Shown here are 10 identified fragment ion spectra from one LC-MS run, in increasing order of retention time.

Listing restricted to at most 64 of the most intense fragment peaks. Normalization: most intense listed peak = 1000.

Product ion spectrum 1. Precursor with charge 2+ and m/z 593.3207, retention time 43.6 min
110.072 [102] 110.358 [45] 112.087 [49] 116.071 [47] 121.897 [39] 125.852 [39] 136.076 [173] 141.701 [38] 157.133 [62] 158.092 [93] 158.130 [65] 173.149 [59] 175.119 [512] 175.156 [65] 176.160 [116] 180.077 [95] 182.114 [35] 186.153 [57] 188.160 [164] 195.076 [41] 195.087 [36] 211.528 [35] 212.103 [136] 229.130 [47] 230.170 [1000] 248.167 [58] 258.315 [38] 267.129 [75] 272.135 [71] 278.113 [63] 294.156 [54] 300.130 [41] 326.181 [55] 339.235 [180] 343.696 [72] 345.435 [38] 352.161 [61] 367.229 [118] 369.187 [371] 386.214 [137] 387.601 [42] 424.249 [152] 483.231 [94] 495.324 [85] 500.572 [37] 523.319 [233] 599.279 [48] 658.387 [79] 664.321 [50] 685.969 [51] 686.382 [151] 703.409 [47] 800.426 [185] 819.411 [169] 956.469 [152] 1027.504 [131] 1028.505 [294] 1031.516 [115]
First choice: [TMT6plex]-HGVYNPNR
Estimated confidence: 98%
Modifications: a TMT 6/10/11-plex tag on the N-terminus
Chemical formula: C49[13C]4H81N16[15N]O14
Matched intensity: 63%
Backbone bonds with an ion: 6 of 7
Protein match: Malate dehydrogenase, mitochondrial (MDH2, A0A5F9CN88)
Organism: Oryctolagus cuniculus
Peak annotations: 110.072 [Imm-H], 112.087 [Imm-R-NH3], 136.076 [Imm-Y], 158.092 [y1-NH3], 175.119 [y1], 212.103 [internal NP], 230.170 [intact tag], 272.135 [y2-NH3], 278.113 [internal YN], 339.235 [a1], 343.696 [b4++], 367.229 [b1], 369.187 [y3-NH3], 386.214 [y3], 424.249 [b2], 483.231 [y4-NH3], 495.324 [a3], 523.319 [b3], 658.387 [a4], 686.382 [b4], 800.426 [b5], 819.411 [y7]

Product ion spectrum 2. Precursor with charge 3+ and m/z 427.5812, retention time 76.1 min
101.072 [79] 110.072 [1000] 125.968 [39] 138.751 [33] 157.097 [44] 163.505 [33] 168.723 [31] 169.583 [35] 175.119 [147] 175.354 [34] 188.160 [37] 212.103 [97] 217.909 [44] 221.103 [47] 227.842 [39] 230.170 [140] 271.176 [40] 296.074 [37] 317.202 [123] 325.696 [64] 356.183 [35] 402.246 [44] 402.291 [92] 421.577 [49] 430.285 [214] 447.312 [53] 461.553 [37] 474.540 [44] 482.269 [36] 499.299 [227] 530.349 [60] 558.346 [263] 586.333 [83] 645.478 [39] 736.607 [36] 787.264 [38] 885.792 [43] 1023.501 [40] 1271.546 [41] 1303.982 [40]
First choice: [TMT6plex]-SIQHSPNLR
Estimated confidence: 99%
Modifications: a TMT 6/10/11-plex tag on the N-terminus
Chemical formula: C52[13C]4H94N17[15N]O16
Matched intensity: 74%
Backbone bonds with an ion: 7 of 8
Protein match: Nebulette (NEBL, G1T2V1)
Organism: Oryctolagus cuniculus
Peak annotations: 101.072 [Imm-Q], 110.072 [Imm-H], 175.119 [y1], 212.103 [internal PN], 230.170 [intact tag], 271.176 [y2-NH3], 317.202 [b1], 402.246 [y3], 402.291 [a2], 421.577 [p-H2O+++], 430.285 [b2], 482.269 [y4-NH3], 499.299 [y4], 530.349 [a3], 558.346 [b3], 586.333 [y5]

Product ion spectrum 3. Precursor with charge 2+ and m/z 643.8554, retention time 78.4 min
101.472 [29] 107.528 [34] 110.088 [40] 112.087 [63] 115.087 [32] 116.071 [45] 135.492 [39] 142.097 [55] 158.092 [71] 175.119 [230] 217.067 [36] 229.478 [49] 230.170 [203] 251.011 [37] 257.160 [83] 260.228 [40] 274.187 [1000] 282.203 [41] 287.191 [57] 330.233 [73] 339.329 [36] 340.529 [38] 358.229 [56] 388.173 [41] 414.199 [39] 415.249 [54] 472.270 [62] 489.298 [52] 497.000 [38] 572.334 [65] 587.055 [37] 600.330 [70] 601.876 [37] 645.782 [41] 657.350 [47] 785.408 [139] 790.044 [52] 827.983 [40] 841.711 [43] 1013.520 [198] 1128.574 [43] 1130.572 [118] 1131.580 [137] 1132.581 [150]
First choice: [TMT6plex]-GAGGQGQLDVR
Estimated confidence: 99%
Modifications: a TMT 6/10/11-plex tag on the N-terminus
Chemical formula: C50[13C]4H92N17[15N]O18
Matched intensity: 65%
Backbone bonds with an ion: 9 of 10
Protein match: Filamin C (FLNC, A0A5F9DNN5)
Organism: Oryctolagus cuniculus
Peak annotations: 112.087 [Imm-R-NH3], 158.092 [y1-NH3], 175.119 [y1], 230.170 [intact tag], 257.160 [y2-NH3], 274.187 [y2], 287.191 [b1], 330.233 [a2], 358.229 [b2], 414.199 [internal GQLD], 415.249 [b3], 472.270 [b4], 572.334 [a5], 600.330 [b5], 657.350 [b6], 785.408 [b7], 1013.520 [b9]

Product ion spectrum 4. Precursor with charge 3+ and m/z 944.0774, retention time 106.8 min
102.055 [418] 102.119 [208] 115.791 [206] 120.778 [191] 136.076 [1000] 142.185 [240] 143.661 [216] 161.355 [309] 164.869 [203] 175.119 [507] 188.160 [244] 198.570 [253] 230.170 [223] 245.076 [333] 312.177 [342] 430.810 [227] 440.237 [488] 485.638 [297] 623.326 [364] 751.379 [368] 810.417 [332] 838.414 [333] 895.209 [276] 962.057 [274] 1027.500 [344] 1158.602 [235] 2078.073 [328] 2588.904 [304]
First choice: [TMT6plex]-YTEQSGEEDEDYESEEQLQHR
Estimated confidence: 90%
Modifications: a TMT 6/10/11-plex tag on the N-terminus
Chemical formula: C114[13C]4H173N30[15N]O50
Matched intensity: 52%
Backbone bonds with an ion: 7 of 20
Protein match: Ubiquinone biosynthesis protein (G1THF1)
Organism: Oryctolagus cuniculus
Peak annotations: 102.055 [Imm-E], 136.076 [Imm-Y], 175.119 [y1], 230.170 [intact tag], 245.076 [internal ED], 312.177 [y2], 440.237 [y3], 623.326 [b3], 751.379 [b4], 810.417 [y6], 838.414 [b5]

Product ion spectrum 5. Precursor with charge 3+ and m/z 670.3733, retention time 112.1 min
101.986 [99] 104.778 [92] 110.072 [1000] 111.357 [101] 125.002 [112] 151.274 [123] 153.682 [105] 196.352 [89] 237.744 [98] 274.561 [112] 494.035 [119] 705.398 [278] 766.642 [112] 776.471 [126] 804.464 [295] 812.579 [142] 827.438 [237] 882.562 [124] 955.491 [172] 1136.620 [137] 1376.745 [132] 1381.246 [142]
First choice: [TMT6plex]-TTTTAVHIQPAQEQVR
Estimated confidence: 90%
Modifications: a TMT 6/10/11-plex tag on the N-terminus
Chemical formula: C83[13C]4H146N25[15N]O28
Matched intensity: 53%
Backbone bonds with an ion: 4 of 15
Peak annotations: 110.072 [Imm-H], 705.398 [b5], 776.471 [a6], 804.464 [b6], 827.438 [y7], 955.491 [y8]

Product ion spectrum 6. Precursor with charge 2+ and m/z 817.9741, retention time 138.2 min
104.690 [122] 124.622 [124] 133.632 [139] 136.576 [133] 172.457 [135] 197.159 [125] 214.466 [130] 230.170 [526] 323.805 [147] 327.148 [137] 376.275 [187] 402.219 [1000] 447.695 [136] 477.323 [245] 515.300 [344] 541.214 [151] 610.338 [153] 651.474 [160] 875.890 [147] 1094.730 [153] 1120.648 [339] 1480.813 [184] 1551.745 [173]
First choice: [TMT6plex]-GDLPGSSTTLTK[TMT6plex]
Estimated confidence: 90%
Modifications: a TMT 6/10/11-plex tag on the N-terminus and a TMT 6/10/11-plex tag on K12
Chemical formula: C65[13C]8H125N15[15N]2O24
Matched intensity: 52%
Backbone bonds with an ion: 4 of 11
Protein match: Sorbin and SH3 domain containing 2 (SORBS2, A0A5F9DU28)
Organism: Oryctolagus cuniculus
Peak annotations: 230.170 [intact tag], 376.275 [y1], 402.219 [b2], 477.323 [y2], 515.300 [b3], 1120.648 [y9]

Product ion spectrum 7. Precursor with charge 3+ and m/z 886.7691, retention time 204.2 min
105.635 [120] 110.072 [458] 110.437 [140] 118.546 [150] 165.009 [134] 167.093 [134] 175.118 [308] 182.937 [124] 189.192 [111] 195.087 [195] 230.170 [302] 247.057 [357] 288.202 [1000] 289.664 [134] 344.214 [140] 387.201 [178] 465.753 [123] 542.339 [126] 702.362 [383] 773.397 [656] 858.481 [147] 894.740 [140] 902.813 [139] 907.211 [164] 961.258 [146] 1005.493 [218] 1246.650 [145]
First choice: [TMT6plex]-NQTEAIPC[Methylthio]VVGHEEVWTSDIR
Estimated confidence: 90%
Modifications: a TMT 6/10/11-plex tag on the N-terminus and methylthio (MMTS) blocking on C8
Chemical formula: C111[13C]4H181N30[15N]O37S2
Matched intensity: 68%
Backbone bonds with an ion: 6 of 20
Protein match: Multifunctional fusion protein (ALDH4A1, G1T970)
Organism: Oryctolagus cuniculus
Peak annotations: 110.072 [Imm-H], 167.093 [internal GH-CO], 175.118 [y1], 195.087 [internal GH], 230.170 [intact tag], 247.057 [internal PC[Methylthio]], 288.202 [y2], 344.214 [b1], 387.201 [internal VWT], 702.362 [b4], 773.397 [b5], 1005.493 [y8]

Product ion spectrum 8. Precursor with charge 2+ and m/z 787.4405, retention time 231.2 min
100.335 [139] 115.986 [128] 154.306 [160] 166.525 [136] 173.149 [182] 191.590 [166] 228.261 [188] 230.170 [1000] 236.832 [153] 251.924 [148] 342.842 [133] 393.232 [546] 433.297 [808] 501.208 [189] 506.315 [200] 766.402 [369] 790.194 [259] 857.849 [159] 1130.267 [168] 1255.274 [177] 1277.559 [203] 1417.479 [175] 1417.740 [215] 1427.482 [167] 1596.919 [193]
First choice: [TMT6plex]-YIMELFDGK[TMT6plex]
Estimated confidence: 98%
Modifications: a TMT 6/10/11-plex tag on the N-terminus and a TMT 6/10/11-plex tag on K9
Chemical formula: C68[13C]8H118N12[15N]2O19S
Matched intensity: 46%
Backbone bonds with an ion: 4 of 8
Protein match: Myomesin-1 (MYOM1, A0A5F9DAG5)
Organism: Oryctolagus cuniculus
Peak annotations: 230.170 [intact tag], 393.232 [b1], 433.297 [y2], 506.315 [b2], 766.402 [b4]

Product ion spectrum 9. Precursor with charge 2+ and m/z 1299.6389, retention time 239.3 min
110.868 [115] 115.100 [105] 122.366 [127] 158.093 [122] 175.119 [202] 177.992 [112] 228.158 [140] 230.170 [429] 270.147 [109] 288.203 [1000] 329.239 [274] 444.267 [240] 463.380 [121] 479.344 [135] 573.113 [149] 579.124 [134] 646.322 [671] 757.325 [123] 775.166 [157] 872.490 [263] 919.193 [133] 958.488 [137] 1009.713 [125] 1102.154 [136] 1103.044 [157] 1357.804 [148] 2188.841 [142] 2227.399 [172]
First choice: [TMT6plex]-VDSDILC[Methylthio]TEEIFPTAGAGTDLR
Estimated confidence: 90%
Modifications: a TMT 6/10/11-plex tag on the N-terminus and methylthio (MMTS) blocking on C7
Chemical formula: C108[13C]4H181N26[15N]O39S2
Matched intensity: 59%
Backbone bonds with an ion: 7 of 21
Protein match: NADH-ubiquinone oxidoreductase 75 kDa subunit, mitochondrial (NDUFS1, G1T359)
Organism: Oryctolagus cuniculus
Peak annotations: 158.093 [y1-NH3], 175.119 [y1], 230.170 [intact tag], 270.147 [internal PTA], 288.203 [y2], 329.239 [b1], 444.267 [b2], 646.322 [b4], 872.490 [b6], 958.488 [y10]

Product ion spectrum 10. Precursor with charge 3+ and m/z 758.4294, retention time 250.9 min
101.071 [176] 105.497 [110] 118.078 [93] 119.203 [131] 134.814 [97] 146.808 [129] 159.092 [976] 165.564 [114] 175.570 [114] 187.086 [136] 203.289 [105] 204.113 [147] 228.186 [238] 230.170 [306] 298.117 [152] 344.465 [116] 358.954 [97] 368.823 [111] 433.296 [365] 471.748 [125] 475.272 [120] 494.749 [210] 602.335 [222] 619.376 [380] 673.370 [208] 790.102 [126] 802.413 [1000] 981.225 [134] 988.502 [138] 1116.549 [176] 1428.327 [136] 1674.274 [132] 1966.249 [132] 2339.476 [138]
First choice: [TMT6plex]-GLSDAEWQLVLNVWGK[TMT6plex]
Estimated confidence: 90%
Modifications: a TMT 6/10/11-plex tag on the N-terminus and a TMT 6/10/11-plex tag on K16
Chemical formula: C100[13C]8H167N23[15N]2O28
Matched intensity: 54%
Backbone bonds with an ion: 6 of 15
Protein match: Myoglobin (MB, P02170)
Organism: Oryctolagus cuniculus
Peak annotations: 101.071 [Imm-Q], 159.092 [Imm-W], 230.170 [intact tag], 433.296 [y2], 602.335 [b4], 619.376 [y3], 673.370 [b5], 802.413 [b6], 1116.549 [b8]

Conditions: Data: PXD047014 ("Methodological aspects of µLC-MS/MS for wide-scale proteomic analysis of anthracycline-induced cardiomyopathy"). Source organism: Oryctolagus cuniculus. The study tests whether microflow LC-MS/MS can replace nanoflow LC-MS/MS for deep TMT-based proteomics, applied to rabbit left ventricular myocardium from severe daunorubicin-induced cardiomyopathy. Three daunorubicin-treated and three saline control rabbits were TMT-labelled, pooled, and analysed after 1D or 2D (high-pH fractionation) separation. LV myocardium lysed in SDC/urea, TCEP/MMTS, acetone precipitation, Lys-C/trypsin digestion, TMT 10-plex labelling and pooling, high-pH reversed-phase fractionation, microflow (HALO C18, 1 mm) or nanoflow LC on Q Exactive Plus, positive mode MS2. Enzyme used for proteolysis: trypsin. Tandem mass spectra were obtained by HCD.